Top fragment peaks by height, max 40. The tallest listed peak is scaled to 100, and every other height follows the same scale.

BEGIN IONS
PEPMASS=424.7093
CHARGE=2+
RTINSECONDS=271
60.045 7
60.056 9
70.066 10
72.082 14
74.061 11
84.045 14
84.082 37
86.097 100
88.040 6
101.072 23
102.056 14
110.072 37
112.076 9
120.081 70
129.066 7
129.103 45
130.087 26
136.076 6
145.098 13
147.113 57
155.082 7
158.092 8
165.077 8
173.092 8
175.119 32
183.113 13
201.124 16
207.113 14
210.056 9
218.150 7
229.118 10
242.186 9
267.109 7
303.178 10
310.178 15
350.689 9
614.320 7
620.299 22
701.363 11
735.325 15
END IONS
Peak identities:
m/z 60.045: imm. S
m/z 74.061: imm. T
m/z 84.045: imm. E-H2O
m/z 86.097: imm. L/I
m/z 88.040: imm. D
m/z 101.072: imm. Q
m/z 102.056: imm. E
m/z 158.092: y1-NH3
m/z 175.119: y1
m/z 201.124: a2
m/z 229.118: b2
m/z 303.178: y2
m/z 620.299: y5
m/z 735.325: y6
Proposed sequence: LDSTEQR, probability 95%
Chemical formula: C33H57N11O15
Precursor mass error: +0.6 ppm
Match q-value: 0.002
Taxon: Caenorhabditis elegans
Observed mass: 847.404 Da

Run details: Species listed for the study: Caenorhabditis elegans and Homo sapiens. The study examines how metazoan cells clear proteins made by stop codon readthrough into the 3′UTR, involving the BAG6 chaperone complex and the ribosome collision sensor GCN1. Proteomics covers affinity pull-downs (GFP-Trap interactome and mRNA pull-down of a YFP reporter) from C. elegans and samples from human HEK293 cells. The proteins had been digested by trypsin. Spectra were recorded on Q Exactive HF using HCD fragmentation.